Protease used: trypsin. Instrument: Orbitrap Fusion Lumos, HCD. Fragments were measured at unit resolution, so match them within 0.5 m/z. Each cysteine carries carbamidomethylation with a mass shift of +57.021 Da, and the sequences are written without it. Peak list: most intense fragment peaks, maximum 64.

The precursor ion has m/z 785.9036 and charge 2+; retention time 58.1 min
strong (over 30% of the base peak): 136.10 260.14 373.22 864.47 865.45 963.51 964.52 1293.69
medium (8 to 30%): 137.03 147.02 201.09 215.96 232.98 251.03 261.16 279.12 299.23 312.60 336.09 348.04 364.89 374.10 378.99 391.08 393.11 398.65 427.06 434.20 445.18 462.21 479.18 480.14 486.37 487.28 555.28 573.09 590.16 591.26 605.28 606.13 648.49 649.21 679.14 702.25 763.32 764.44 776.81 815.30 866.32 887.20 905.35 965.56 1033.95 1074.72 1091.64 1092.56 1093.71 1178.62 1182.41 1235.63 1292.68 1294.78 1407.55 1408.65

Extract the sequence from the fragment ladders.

For precursor m/z 785.9036 and charge 2+: neutral mass 1569.793 Da.

y ladder as read from the C-terminus, with water plus a proton (19.018) as the base:
y1 147.02: +128.00 = K/Q
y2 260.14: +113.12 = L/I
y3 373.22: +113.08 = L/I
y4 486.37: +113.15 = L/I
y6 763.32: +276.95 = a gap that fits N + Y (order open)
y7 864.47: +101.15 = T
y8 963.51: +99.04 = V
y9 1091.64: +128.13 = K/Q
y10 1178.62: +86.98 = S
y11 1235.63: +57.01 = G
y12 1292.68: +57.05 = G
MH+ minus the last y ion: 278.12 = a gap that fits D + Y, or F + M, or M + M(+15.99) (order open)

b ions in order from the N-terminus, measured from a proton (1.007):
b2 279.12: +278.11 = a gap that fits D + Y, or F + M, or M + M(+15.99) (order open)
b3 336.09: +56.97 = G
b4 393.11: +57.02 = G
b5 480.14: +87.03 = S

Result: [gap 278.11]GGS(K/Q)VT[gap 276.95]LLL(K/Q), incomplete where a mass is shown. Read L as L or I.

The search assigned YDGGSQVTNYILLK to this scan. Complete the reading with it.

- YD: calculated 278.090, observed 278.11
- NY: calculated 277.106, observed 276.95
Peptide mass: 1569.804 Da (calculated).

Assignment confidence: highly likely, 90%
Matched peaks: 147.02 y1 +K | 260.14 y2 +L | 373.22 y3 +L | 486.37 y4 +I | 763.32 y6 +NY | 864.47 y7 +T | 963.51 y8 +V | 1091.64 y9 +Q | 1178.62 y10 +S | 1235.63 y11 +G | 1292.68 y12 +G | 279.12 b2 +YD | 336.09 b3 +G | 393.11 b4 +G | 480.14 b5 +S | 590.16 b6-H2O | 905.35 b9-NH3 | 251.03 a2 | 1407.55 y13 or b13-NH3 | 776.81 precursor-H2O++ | 374.10 y3 isotope | 764.44 y6 isotope | 865.45 y7 isotope | 964.52 y8 isotope